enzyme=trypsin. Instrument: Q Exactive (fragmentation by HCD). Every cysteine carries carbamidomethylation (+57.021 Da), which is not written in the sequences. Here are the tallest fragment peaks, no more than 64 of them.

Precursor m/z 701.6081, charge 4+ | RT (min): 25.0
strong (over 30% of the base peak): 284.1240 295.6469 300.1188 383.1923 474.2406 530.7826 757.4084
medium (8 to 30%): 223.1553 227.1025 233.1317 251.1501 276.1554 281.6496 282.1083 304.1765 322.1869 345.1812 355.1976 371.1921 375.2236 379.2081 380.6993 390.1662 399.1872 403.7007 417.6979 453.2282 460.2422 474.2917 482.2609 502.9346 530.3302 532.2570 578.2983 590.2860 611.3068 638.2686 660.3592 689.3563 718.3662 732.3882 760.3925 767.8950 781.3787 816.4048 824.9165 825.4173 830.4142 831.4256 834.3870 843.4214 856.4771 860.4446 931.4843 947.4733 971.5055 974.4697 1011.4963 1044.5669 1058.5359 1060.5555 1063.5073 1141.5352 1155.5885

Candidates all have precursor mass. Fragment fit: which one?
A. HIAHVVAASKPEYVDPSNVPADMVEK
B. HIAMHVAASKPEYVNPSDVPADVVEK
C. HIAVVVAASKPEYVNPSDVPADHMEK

It is B, HIAMHVAASKPEYVNPSDVPADVVEK.

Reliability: 0.99
Fragment matches: {"223.16": "a2", "227.10": "int PE", "251.15": "b2", "276.16": "y2", "282.11": "int PSD-18", "284.12": "int PAD", "295.65": "b5^2", "300.12": "int PSD", "304.18": "b3-18", "322.19": "b3", "345.18": "b6^2", "355.20": "int KPE", "375.22": "y3", "379.21": "y7^2", "380.70": "b7^2", "383.19": "int DVPA", "390.17": "int PEY", "399.19": "int PSDV", "453.23": "b4", "474.29": "y4", "482.26": "int PADVV", "578.30": "y11^2", "590.29": "b5", "611.31": "int PADVVE", "660.36": "y6", "689.36": "b6", "718.37": "b13^2", "757.41": "y7", "760.39": "b7", "767.90": "b14^2", "816.40": "b15-17^2", "824.92": "b15^2", "825.42": "b15^2+i", "831.43": "b8", "843.42": "b24^3", "856.48": "y8", "971.51": "y9", "974.47": "b18^2", "1058.54": "y10", "1155.59": "y11"}
Further peaks fit a co-eluting peptide: AYEHHPVILIAQSDIQAAK [z=3] - y5 530.33, b5 638.27, y7 732.39, b7 834.39, y8 860.44, y9 931.48, b8 947.47, y10 1044.57, b9 1060.56